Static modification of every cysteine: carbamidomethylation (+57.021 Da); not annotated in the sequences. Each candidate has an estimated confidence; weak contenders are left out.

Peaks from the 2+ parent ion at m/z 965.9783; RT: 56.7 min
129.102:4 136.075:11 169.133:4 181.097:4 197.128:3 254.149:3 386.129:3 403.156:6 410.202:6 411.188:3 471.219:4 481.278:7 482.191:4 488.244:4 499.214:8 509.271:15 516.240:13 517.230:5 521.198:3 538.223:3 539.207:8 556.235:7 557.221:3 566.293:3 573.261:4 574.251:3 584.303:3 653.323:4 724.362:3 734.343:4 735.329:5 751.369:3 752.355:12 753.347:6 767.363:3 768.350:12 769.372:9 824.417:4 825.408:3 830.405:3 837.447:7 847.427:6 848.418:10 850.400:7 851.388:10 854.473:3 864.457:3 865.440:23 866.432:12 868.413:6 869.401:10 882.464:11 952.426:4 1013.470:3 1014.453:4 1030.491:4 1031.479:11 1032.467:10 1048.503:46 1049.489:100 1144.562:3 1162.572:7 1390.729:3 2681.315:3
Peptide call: SSNNLGPVLPPTNVGSNTY
Certainty: 0.90
Other candidates: none
PTMs: none | Calculated monoisotopic mass: 1929.9432 Da | Explained intensity: 54% | Backbone bonds with an ion: 7 of 18 | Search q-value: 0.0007 | Protein: Islet amyloid polypeptide (Iapp, P12968) | Protein positions: 56-74 | Protein's organism: Mus musculus
Assigned peaks: [(1049.49, "y10"), (865.44, "b9-17"), (509.27, "int PPTNV"), (516.24, "b5"), (752.36, "b8-17"), (1031.48, "y10-18"), (882.46, "b9"), (136.08, "imm Y"), (1032.47, "y10-17"), (499.21, "b5-17"), (1162.57, "y11"), (556.24, "b6-17"), (403.16, "b4"), (410.20, "int PPTN"), (573.26, "b6"), (169.13, "int PV-28"), (952.43, "y9"), (488.24, "a5"), (864.46, "b9-18"), (854.47, "a9"), (566.29, "int PPTNVG"), (1144.56, "y11-18"), (254.15, "int GPV"), (386.13, "b4-17"), (1390.73, "b14"), (751.37, "b8-18"), (197.13, "int PV")]

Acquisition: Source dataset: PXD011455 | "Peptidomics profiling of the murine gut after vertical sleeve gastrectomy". Taxonomy: Mus musculus. Experimental condition: extract: 80% acetonitrile supernatant, HLB solid phase extraction, reduced and alkylated peptides. No enzymatic digestion preceded the measurement of these peptides. Acquisition instrument: Q Exactive.